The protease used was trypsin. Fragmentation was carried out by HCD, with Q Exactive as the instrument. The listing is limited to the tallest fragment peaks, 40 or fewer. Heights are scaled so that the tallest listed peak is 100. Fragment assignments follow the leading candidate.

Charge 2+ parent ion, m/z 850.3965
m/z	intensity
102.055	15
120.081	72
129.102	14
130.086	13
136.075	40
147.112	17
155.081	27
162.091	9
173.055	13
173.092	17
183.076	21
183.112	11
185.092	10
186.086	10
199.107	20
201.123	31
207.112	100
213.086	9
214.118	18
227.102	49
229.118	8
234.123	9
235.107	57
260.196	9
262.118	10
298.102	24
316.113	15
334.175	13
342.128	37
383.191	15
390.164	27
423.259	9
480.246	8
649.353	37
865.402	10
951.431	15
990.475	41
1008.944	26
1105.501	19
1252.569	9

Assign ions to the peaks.
102.055 Imm-E; 120.081 Imm-F; 129.102 y1-H2O; 130.086 y1-NH3; 136.075 Imm-Y; 147.112 y1; 185.092 int. DP-CO; 199.107 int. PE-CO; 207.112 a2; 213.086 int. DP; 214.118 int. VN; 227.102 int. PE; 234.123 int. NF-CO; 235.107 b2; 260.196 y2; 262.118 int. NF; 334.175 b3; 342.128 int. DPE; 390.164 int. PEY; 423.259 y3; 649.353 y5; 990.475 y8; 1105.501 y9; 1252.569 y10

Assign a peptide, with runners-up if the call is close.
SFVNFDPEDPEYIK - secure

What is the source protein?
Adducin-related protein 1, putative (Bma-add-1, A0A4E9EQR4), residues 16 to 29; the same sequence is also encoded elsewhere (other genes: 3).

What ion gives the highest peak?
The peak at m/z 207.112 comes from a2, that is, the first 2 residues (SF), charge 1+, minus CO.

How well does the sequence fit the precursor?
That is an error of +0.4 ppm, since the calculated m/z is 850.3961.